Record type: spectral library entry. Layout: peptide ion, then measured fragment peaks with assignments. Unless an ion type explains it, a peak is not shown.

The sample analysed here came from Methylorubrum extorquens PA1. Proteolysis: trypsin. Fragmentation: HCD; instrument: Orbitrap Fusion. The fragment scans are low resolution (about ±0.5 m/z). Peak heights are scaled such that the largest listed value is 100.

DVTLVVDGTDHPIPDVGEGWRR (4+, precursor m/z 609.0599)
187.12 <100>[a2+] 214.99 <34>[b2+] 298.13 <21>[b3-H2O+]
314.15 <16>[y2-NH3+ or b6++] 316.04 <14>[b3+] 429.26 <13>[b4+]
430.27 <42>[y7++] 627.38 <11>[b6+] 636.40 <76>[y17+++]
641.41 <68>[y11++] 682.18 <12>[b13++] 706.98 <21>[y19+++]
710.20 <51>[y12++] 846.74 <16>[y15++] 903.98 <14>[y16++]
953.57 <21>[y17++] 1003.22 <32>[y18++]
Conf.: confident, 99%